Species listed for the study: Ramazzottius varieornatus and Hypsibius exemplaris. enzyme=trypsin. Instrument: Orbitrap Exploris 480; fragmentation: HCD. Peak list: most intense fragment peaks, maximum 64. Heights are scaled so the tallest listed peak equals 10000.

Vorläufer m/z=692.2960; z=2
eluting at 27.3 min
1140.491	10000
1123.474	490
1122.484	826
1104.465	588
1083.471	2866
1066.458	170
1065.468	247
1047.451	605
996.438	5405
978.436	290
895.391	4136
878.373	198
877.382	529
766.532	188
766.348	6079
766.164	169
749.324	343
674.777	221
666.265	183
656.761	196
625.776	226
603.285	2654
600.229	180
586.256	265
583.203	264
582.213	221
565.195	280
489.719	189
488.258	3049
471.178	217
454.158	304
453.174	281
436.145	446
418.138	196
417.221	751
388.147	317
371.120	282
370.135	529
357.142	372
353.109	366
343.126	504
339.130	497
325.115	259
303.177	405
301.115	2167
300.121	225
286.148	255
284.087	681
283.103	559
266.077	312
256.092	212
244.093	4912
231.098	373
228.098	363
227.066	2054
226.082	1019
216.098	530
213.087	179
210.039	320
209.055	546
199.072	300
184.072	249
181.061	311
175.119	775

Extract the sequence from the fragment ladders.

The 2+ precursor ion, m/z 692.2960, has neutral mass 1382.577 Da.

y ladder, starting at 19.018 for water plus a proton, read from the C-terminus:
y1 175.119: +156.101 = R
y2 303.177: +128.058 = Q
y3 417.221: +114.044 = N
y4 488.258: +71.037 = A
y5 603.285: +115.027 = D
y6 766.348: +163.063 = Y
y7 895.391: +129.043 = E
y8 996.438: +101.047 = T
y9 1083.471: +87.033 = S
y10 1140.491: +57.020 = G
Subtract the last y ion from the whole peptide (MH+): 243.09 = a mass that would fit D + Q, or E + N, or G + W

Reading from the N-terminal end, the b series starts at a proton (1.007):
b2 244.093: +243.086 = a mass that would fit D + Q, or E + N, or G + W
b3 301.115: +57.022 = G
b4 388.147: +87.032 = S

Sequence with mass gaps: [243.086 Da]GSTEYDANQR.

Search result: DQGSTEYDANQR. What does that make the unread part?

243.086 Da is DQ, whose residues add up to 243.086.
Calculated mass 1382.570 Da; observed 1382.577 Da.

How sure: firm
Fragment annotation: 1140.491 -> y10, 766.348 -> y6, 996.438 -> y8, 244.093 -> b2, 895.391 -> y7, 488.258 -> y4, 1083.471 -> y9, 603.285 -> y5, 301.115 -> b3, 227.066 -> b2-NH3, 226.082 -> b2-H2O, 1122.484 -> y10-H2O, 175.119 -> y1, 417.221 -> y3, 284.087 -> b3-NH3, 283.103 -> b3-H2O, 216.098 -> a2, 370.135 -> b4-H2O, 877.382 -> y7-H2O, 1123.474 -> y10-NH3, 303.177 -> y2, 231.098 -> internal TE, 749.324 -> y6-NH3, 388.147 -> b4, 978.436 -> y8-H2O, 371.120 -> b4-NH3, 586.256 -> y5-NH3, 286.148 -> y2-NH3, 1065.468 -> y9-H2O, 625.776 -> y11-H2O^2+, 489.719 -> y8-H2O^2+, 600.229 -> b6-H2O, 213.087 -> internal TE-H2O